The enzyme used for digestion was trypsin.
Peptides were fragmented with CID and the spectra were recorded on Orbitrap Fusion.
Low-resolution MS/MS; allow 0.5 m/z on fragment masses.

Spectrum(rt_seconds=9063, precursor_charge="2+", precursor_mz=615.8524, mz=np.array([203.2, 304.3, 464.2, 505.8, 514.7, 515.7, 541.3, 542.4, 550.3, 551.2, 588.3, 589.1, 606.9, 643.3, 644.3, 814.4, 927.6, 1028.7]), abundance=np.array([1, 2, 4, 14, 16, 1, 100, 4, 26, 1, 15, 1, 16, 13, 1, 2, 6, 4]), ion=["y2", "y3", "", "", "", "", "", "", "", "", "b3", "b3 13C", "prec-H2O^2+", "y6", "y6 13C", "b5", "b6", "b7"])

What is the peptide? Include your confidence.
(+229.16)-NMIPELTAL, probability 0.99